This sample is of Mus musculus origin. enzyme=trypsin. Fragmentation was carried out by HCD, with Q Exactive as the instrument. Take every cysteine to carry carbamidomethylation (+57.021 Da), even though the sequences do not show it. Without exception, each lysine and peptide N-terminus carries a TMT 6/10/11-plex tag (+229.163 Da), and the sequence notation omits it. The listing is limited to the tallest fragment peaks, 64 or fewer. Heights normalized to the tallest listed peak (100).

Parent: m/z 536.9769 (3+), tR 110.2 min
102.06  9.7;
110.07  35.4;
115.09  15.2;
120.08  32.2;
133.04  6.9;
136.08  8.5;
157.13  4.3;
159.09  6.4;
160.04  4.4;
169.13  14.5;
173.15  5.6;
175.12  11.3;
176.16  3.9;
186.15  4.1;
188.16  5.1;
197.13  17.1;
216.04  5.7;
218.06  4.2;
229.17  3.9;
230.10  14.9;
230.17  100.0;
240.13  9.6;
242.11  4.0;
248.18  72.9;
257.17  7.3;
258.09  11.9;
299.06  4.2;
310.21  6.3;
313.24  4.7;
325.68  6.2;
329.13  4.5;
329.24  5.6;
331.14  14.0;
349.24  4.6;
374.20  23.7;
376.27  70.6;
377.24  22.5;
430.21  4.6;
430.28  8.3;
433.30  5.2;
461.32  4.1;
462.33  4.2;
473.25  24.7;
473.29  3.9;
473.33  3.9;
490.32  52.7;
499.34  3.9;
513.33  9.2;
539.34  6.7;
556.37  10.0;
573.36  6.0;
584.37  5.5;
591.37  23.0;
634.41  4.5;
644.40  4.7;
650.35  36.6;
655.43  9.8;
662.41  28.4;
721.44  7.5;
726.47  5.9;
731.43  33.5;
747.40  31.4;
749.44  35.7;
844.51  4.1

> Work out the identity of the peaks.
120.08  imm(F)
133.04  imm(C(cam))
230.10  int(PC-CO)
230.17  intact tag
258.09  int(PC)
325.68  y3(2+)
349.24  a1
374.20  y4(2+)
376.27  y1
377.24  b1
462.33  a2
473.29  y2-NH3
490.32  b2
573.36  b3-H2O
591.37  b3
634.41  a4
650.35  y3
662.41  b4
721.44  a5
731.43  b5-H2O
747.40  y4
749.44  b5
844.51  b6-H2O

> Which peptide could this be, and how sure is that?
#1 FITASLPCNK (prob. 0.99)

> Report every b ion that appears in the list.
b1, b2, b3, b4 and b5.

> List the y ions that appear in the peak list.
y1, y3 and y4.

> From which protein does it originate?
Receptor-type tyrosine-protein phosphatase S (Ptprs, B0V2N1), residues 1656 to 1665.

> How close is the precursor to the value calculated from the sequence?
Error -1.4 ppm vs. calculated m/z 536.9776.